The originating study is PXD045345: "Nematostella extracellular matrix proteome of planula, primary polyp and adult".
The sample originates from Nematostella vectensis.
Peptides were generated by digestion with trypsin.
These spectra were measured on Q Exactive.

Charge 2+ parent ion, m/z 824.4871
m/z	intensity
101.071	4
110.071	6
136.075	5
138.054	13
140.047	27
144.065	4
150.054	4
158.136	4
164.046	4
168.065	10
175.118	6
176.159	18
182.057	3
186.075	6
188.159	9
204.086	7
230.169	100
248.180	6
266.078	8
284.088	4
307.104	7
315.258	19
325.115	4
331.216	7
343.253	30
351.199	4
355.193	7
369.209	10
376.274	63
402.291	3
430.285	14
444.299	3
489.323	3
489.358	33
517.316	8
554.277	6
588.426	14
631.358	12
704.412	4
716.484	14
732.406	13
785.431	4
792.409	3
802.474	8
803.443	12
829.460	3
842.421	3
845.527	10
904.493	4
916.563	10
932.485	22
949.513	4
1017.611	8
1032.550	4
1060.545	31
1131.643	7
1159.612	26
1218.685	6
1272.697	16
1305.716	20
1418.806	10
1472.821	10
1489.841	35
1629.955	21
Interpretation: [+229.1629]-LSSNTAEQVIK[+229.1629] - 0.99
PTMs: a TMT 6/10/11-plex tag on the N-terminus and a TMT 6/10/11-plex tag on K11; Monoisotopic mass: 1646.9609 Da; Precursor mass error: -0.7 ppm; Explained intensity: 64%; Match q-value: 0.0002; Protein: Peptidase S1 domain-containing protein (NEMVEDRAFT_v1g140545, A7T0K9); Precursor neutral mass: 1646.960 Da
Matched peaks:
101.071	4	immonium Q
110.071	6	unknown
136.075	5	unknown
138.054	13	unknown
140.047	27	unknown
144.065	4	unknown
150.054	4	unknown
158.136	4	unknown
164.046	4	unknown
168.065	10	unknown
175.118	6	unknown
176.159	18	unknown
182.057	3	unknown
186.075	6	unknown
188.159	9	unknown
204.086	7	unknown
230.169	100	intact tag
248.180	6	unknown
266.078	8	unknown
284.088	4	unknown
307.104	7	unknown
315.258	19	a(1)
325.115	4	unknown
331.216	7	unknown
343.253	30	b(1)
351.199	4	unknown
355.193	7	unknown
369.209	10	unknown
376.274	63	y(1)
402.291	3	a(2)
430.285	14	b(2)
444.299	3	unknown
489.323	3	a(3)
489.358	33	y(2)
517.316	8	b(3)
554.277	6	unknown
588.426	14	y(3)
631.358	12	b(4)
704.412	4	a(5)
716.484	14	y(4)
732.406	13	b(5)
785.431	4	b(6)-H2O
792.409	3	unknown
802.474	8	unknown
803.443	12	b(6)
829.460	3	unknown
842.421	3	unknown
845.527	10	y(5)
904.493	4	a(7)
916.563	10	y(6)
932.485	22	b(7)
949.513	4	unknown
1017.611	8	y(7)
1032.550	4	a(8)
1060.545	31	b(8)
1131.643	7	y(8)
1159.612	26	b(9)
1218.685	6	y(9)
1272.697	16	b(10)
1305.716	20	y(10)
1418.806	10	unknown
1472.821	10	unknown
1489.841	35	unknown
1629.955	21	unknown